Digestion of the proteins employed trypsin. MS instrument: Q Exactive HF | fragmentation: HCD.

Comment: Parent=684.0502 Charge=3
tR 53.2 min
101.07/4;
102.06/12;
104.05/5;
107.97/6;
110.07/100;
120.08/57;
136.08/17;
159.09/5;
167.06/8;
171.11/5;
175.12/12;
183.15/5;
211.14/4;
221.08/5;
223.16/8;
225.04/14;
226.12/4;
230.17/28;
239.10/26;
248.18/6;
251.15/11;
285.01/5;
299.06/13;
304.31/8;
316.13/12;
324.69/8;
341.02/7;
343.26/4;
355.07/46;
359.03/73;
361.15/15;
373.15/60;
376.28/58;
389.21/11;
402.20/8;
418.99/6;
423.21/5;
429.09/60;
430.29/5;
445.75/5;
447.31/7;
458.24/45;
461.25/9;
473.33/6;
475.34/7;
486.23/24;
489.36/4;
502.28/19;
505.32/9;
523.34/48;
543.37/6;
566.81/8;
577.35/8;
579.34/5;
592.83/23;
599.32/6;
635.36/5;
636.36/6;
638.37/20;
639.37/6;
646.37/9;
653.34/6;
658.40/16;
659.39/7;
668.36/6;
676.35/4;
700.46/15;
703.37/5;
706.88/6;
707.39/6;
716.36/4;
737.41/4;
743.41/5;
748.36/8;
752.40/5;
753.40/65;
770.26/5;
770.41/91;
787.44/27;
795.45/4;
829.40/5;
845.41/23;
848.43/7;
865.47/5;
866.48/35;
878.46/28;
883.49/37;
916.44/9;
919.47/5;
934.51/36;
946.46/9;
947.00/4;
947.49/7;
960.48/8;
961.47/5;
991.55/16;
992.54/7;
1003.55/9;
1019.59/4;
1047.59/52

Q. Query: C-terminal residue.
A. Residue: lysine (K).

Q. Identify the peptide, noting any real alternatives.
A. [TMT6plex]-SIIDEFLHIN[Deamidated]DFK[TMT6plex]
P(correct): 99%
Could also be: none in contention

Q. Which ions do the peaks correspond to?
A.
376.28: y1 +K[TMT6plex]
523.34: y2 +F
638.37: y3 +D
753.40: y4 +N[Deamidated]
866.48: y5 +I
502.28: y6(2+) +H
430.29: b2 +[TMT6plex]-SI
543.37: b3 +I
658.40: b4 +D
787.44: b5 +E
934.51: b6 +F
1047.59: b7 +L
592.83: b8(2+) +H
706.88: b10(2+) +IN[Deamidated]
102.06: immonium E
110.07: immonium H
120.08: immonium F
230.17: intact tag
707.39: b10(2+) isotope

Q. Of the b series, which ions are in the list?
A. b2, b3, b4, b5, b6, b7, b8 and b10.